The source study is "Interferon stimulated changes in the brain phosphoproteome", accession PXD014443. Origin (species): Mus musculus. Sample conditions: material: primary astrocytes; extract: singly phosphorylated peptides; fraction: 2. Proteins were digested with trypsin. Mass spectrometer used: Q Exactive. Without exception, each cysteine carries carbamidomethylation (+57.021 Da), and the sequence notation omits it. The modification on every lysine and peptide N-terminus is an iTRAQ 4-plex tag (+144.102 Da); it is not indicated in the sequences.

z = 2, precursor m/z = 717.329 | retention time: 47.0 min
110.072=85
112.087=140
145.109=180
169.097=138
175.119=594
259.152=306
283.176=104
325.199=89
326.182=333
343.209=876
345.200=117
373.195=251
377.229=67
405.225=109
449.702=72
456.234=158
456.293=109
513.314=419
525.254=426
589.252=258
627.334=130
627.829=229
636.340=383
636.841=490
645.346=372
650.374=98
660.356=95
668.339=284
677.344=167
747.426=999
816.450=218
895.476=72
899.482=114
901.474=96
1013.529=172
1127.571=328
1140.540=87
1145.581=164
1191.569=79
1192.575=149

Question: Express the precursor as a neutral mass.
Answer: Evaluating 2 × (m/z − 1.00728) gives 1432.643 Da.

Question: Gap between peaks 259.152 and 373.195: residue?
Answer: Spacing 114.043 -> asparagine (N), residue mass 114.043.

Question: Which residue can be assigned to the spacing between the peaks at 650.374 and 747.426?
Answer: They sit 97.052 apart, and that matches proline (P) (residue mass 97.053).

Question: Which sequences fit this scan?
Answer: NNM[+15.9949]S[+79.9663]PHGIPAR
Confidence: firm, 99%

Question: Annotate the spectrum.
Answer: y7 at 747.426, y3 at 343.209, y1 at 175.119, y5 at 513.314, y3-NH3 at 326.182, b1 at 259.152, precursor-H3PO4 2+ at 668.339, b4-H3PO4 at 589.252, b2 at 373.195, y8-H3PO4 at 816.450, tag ion at 145.109, b3-CH4SO at 456.234, R-NH3 immonium at 112.087, int(PA) at 169.097, a2 at 345.200, int(PHGI) at 405.225, y4 at 456.293, y6 at 650.374, y3-H2O at 325.199, H immonium at 110.072

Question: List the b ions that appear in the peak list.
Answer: b1 and b2.